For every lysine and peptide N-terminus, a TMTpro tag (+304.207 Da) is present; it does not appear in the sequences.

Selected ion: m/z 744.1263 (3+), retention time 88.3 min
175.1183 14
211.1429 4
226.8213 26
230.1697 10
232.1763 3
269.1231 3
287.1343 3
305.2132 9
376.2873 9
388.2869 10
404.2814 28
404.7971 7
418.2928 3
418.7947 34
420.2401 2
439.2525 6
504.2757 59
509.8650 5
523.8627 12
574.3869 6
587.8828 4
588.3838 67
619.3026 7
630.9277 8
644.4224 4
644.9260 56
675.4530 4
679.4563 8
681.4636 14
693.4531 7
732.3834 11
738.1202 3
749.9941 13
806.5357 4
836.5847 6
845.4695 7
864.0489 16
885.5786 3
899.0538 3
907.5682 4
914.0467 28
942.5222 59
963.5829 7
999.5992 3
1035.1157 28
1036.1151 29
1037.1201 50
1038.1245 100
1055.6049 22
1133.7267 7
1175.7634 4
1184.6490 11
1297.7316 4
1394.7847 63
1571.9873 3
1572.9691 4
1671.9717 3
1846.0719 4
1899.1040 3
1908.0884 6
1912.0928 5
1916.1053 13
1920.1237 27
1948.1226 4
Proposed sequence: VKPLELPLLDSLER - high, 99%
Calculated monoisotopic mass: 2229.3593 Da
Mass error: -1.0 ppm
Explained intensity: 58%
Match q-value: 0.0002
Precursor neutral mass: 2229.357 Da
Order taken from the database: L12-E13
Marked peaks: 175.1183 y1; 211.1429 int PL; 287.1343 y2-17; 305.2132 intact tag; 376.2873 a1; 404.2814 b1; 418.7947 b2^2; 439.2525 int PLLD; 504.2757 y4; 523.8627 b4^2; 588.3838 b5^2; 619.3026 y5; 644.9260 b6^2; 693.4531 b7^2; 732.3834 y6; 738.1202 precursor-18^3; 749.9941 b8^2; 806.5357 b9^2; 836.5847 b2; 845.4695 y7; 864.0489 b10^2; 899.0538 b11-17^2; 907.5682 b11^2; 914.0467 y13^2; 942.5222 y8; 1055.6049 y9; 1175.7634 b5; 1184.6490 y10; 1297.7316 y11; 1394.7847 y12

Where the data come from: Proteolytic enzyme: trypsin. Acquired on Orbitrap Fusion Lumos.